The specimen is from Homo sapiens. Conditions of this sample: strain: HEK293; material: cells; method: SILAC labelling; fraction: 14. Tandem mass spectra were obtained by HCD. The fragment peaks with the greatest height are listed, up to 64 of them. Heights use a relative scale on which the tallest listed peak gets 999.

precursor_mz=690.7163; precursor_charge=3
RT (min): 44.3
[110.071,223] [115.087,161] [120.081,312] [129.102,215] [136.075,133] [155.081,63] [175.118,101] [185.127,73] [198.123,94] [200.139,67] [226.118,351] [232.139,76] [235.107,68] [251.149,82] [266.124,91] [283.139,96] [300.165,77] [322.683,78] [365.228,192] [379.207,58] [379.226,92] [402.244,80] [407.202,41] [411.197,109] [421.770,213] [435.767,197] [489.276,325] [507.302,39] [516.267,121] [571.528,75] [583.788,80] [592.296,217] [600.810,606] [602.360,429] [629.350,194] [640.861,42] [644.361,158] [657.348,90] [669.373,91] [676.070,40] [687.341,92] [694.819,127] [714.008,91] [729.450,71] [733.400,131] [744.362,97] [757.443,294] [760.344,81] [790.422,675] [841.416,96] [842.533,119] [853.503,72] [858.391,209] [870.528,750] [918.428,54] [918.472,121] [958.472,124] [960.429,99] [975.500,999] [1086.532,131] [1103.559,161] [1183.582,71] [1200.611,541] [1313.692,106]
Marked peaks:
- H immonium, 110.071
- y_1, 175.118
- internal PQ-CO, 198.123
- internal PQ, 226.118
- y_2, 232.139
- internal IH, 251.149
- internal HQ, 266.124
- internal PQG, 283.139
- b_5++, 322.683
- internal IHQ, 379.207
- b_6++, 379.226
- y_4, 402.244
- internal PQGQ, 411.197
- b_7++, 435.767
- y_5, 489.276
- b_4, 507.302
- internal IHQH, 516.267
- y_12-NH3++, 592.296
- y_12++, 600.810
- y_6, 602.360
- b_11++, 640.861
- b_5, 644.361
- y_13++, 657.348
- b_12++, 669.373
- a_6, 729.450
- y_7, 733.400
- b_6, 757.443
- y_8, 790.422
- a_7, 842.533
- b_7-NH3, 853.503
- b_7, 870.528
- y_9, 918.472
- y_10-NH3, 958.472
- y_10, 975.500
- y_11-NH3, 1086.532
- y_11, 1103.559
- y_12-NH3, 1183.582
- y_12, 1200.611
- y_13, 1313.692
Possible sequences: {"KIHQHILPQGQGMLSGIGR": 0.99}
Formula: C90H152N30O24S | Monoisotopic mass: 2069.1316 Da | Precursor mass error: -2.2 ppm | Bonds covered: 14 of 18 | Stretches of unproven order: K1-Q4, G16-I17